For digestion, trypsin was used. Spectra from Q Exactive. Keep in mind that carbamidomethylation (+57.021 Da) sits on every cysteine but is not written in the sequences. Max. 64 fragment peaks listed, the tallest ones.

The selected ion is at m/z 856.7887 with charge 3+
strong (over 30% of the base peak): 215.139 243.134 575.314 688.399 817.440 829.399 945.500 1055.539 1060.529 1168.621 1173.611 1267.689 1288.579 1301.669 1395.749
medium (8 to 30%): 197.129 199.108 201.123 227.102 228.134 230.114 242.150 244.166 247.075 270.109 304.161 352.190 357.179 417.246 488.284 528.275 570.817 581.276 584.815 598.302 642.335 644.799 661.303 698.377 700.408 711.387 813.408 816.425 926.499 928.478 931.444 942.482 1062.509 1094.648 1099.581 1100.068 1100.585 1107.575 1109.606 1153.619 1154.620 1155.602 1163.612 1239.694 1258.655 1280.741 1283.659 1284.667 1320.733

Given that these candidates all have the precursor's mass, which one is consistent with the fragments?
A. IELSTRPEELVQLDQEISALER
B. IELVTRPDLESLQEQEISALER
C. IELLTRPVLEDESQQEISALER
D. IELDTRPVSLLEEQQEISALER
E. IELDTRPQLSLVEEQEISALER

Answer: A

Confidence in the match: 99%
What each peak is: 1060.529 [y9], 575.314 [y5], 243.134 [b2], 1267.689 [b11], 688.399 [y6], 1168.621 [b10], 1173.611 [y10], 1055.539 [b9], 817.440 [y7], 945.500 [y8], 215.139 [a2], 1301.669 [y11], 1395.749 [b12], 227.102 [int(PE)], 1163.612 [y20^2], 201.123 [int(LS)], 488.284 [y4], 584.815 [b10^2], 228.134 [int(VQ)], 1155.602 [y10-H2O], 928.478 [y8-NH3], 357.179 [int(QLD)], 926.499 [b8], 642.335 [y11-H2O^2], 528.275 [b9^2], 698.377 [b12^2], 304.161 [y2], 1154.620 [y20-H2O^2], 199.108 [int(PE-CO)], 417.246 [y3], 1283.659 [y11-H2O], 1239.694 [a11], 242.150 [int(QL)]